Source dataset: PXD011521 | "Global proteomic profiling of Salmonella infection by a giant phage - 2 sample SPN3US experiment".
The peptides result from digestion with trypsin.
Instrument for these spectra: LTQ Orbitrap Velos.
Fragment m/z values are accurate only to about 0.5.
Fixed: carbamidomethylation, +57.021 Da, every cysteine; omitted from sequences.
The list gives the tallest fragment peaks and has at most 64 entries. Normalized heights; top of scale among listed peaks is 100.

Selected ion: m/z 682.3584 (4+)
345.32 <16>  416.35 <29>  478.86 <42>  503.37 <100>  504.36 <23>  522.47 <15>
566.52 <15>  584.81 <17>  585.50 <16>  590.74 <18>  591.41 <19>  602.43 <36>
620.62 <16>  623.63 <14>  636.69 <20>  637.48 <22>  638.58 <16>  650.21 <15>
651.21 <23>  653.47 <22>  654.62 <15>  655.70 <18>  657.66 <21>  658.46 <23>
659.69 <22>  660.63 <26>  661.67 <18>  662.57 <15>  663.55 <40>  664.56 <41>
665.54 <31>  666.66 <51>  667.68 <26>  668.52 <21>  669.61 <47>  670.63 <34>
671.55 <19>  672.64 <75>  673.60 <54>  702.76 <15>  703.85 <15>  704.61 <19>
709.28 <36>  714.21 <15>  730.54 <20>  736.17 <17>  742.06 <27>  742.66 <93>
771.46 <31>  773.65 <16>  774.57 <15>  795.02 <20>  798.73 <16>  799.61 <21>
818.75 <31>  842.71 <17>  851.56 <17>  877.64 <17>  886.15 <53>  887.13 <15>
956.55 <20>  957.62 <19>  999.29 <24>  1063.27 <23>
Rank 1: LKEYHAAPALQGFGISSPEQVSAAVR, confident
Modifications: none
Chemical formula: C122H192N34O37
Error: -5.2 ppm
Explained intensity: 41%
Cleavages seen: 10 of 25
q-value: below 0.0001
Order not fixed by the main ion series: L1-F13, I15-S16, P18-E19, V25-R26
Fragment annotation:
  345.32 y3
  416.35 y4
  503.37 y5
  602.43 y6
  730.54 y7
  956.55 y9
  478.86 y9++
  522.47 y10++
  651.21 y13++
  714.21 b13++
  742.66 b14++
  842.71 b16++
  886.15 b17++
  999.29 b19++
  666.66 b19+++
  1063.27 b20++
  709.28 b20+++
  771.46 b22+++
  818.75 b24+++
  504.36 y5 iso1